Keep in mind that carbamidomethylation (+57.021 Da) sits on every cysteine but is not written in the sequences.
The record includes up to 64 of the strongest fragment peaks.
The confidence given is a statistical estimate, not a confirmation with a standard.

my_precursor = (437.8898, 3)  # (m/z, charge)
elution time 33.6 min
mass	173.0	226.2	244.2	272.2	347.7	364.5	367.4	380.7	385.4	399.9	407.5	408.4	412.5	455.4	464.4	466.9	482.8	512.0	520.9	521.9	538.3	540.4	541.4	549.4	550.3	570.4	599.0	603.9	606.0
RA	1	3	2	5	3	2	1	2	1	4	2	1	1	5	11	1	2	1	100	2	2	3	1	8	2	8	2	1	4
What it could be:
1. LASELADPDQPR (tentative, 55%)
Interpreted peaks:
a3 244.2
y9^2 or b10^2 520.9

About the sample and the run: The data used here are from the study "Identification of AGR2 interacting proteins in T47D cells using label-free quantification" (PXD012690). Species of origin: Homo sapiens. Conditions of this sample: strain: T47D; material: cell lysate pull-down eluate; medium: DMEM high glucose with 10% fetal bovine serum. The sample was digested using trypsin. Fragmentation by CID; spectra measured on LTQ Orbitrap Velos. Fragment tolerance: 0.5 m/z.